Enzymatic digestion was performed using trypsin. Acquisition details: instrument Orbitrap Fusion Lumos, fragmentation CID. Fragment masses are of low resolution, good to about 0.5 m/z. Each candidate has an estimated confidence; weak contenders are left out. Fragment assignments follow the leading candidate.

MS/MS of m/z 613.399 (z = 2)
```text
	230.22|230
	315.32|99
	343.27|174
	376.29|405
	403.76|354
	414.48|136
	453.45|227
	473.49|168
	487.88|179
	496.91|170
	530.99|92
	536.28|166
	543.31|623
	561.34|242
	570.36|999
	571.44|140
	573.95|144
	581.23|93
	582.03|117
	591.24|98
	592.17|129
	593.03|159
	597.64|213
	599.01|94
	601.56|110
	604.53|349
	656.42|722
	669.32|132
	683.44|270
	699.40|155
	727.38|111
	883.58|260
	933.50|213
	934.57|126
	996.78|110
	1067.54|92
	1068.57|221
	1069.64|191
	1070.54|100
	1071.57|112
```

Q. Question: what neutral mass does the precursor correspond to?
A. Computed: 1224.783 Da. Method: (m/z − 1.00728) × 2.

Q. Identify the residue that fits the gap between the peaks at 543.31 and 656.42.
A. gap=113.11; residue=leucine or isoleucine (L/I); residue mass=113.08

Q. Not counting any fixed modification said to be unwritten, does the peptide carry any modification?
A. Affirmative: a TMT 6/10/11-plex tag on the N-terminus and a TMT 6/10/11-plex tag on K7.

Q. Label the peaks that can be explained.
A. y1 (376.29), y3 (570.36), y4 (683.44), y6 (883.58), b1 (343.27), b3 (543.31), b4 (656.42), a1 (315.32), p-H2O 2+ (604.53), y3 iso1 (571.44)

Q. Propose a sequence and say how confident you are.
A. (tmt)-IAELPPK(tmt) (99%)

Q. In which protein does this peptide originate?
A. Immunoglobulin heavy constant mu (IGHM, P01871), residues 106 to 112; the same sequence is also encoded elsewhere (other genes: 1).

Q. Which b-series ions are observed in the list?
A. b1, b3 and b4.

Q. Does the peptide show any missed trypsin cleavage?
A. The peptide contains none.

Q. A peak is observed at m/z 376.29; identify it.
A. It is y1 at m/z 376.29: the last residue (K), charge 1+.